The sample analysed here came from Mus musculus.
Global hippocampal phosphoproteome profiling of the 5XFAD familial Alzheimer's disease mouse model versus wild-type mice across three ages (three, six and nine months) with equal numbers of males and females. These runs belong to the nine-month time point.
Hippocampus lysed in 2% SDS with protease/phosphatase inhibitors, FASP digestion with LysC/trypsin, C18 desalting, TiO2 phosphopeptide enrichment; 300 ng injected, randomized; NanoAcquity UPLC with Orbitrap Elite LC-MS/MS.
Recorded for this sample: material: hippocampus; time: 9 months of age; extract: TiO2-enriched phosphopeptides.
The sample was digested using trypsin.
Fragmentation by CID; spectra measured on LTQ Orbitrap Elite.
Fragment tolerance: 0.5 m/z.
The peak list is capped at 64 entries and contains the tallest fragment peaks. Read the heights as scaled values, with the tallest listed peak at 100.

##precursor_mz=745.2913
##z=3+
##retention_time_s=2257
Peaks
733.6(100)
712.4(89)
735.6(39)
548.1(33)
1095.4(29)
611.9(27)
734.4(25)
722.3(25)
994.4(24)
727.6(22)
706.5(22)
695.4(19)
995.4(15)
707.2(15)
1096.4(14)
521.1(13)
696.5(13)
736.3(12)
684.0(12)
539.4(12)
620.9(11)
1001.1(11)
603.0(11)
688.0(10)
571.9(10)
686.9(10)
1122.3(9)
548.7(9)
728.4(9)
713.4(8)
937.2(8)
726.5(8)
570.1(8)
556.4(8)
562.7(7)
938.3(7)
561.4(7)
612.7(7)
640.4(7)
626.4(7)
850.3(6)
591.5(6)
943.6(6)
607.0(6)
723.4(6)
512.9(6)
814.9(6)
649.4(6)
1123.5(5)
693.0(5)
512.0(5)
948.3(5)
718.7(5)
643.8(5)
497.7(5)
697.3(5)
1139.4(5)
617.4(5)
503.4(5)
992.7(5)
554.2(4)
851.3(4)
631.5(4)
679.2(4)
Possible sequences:
  QKS[Phospho]DAEEDGVTGSQDEEDSK - 0.99
Mods: phosphorylation on S3
Molecular formula: C83H133N24O46P
Error: -1.0 ppm
Intensity explained: 42%
Backbone bonds with an ion: 7 of 19
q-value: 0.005
Neutral mass: 2232.852 Da
Order not fixed by the main ion series: Q1-D8, G9-V10, D15-D18, S19-K20
Peaks accounted for:
722.3  y6
937.2  y8
994.4  y9
1095.4  y10
548.1  y10++
626.4  y12++
1139.4  b10
570.1  b10++
620.9  b11++
649.4  b12++
693.0  b13++
1001.1  b18++
571.9  b11-H3PO4++
611.9  b11-H2O++
643.8  b13-H3PO4++
539.4  y10-H2O++ or b4
684.0  y13++ or b13-H2O++
712.4  precursor-H3PO4+++
723.4  y6 13C
995.4  y9 13C
1096.4  y10 13C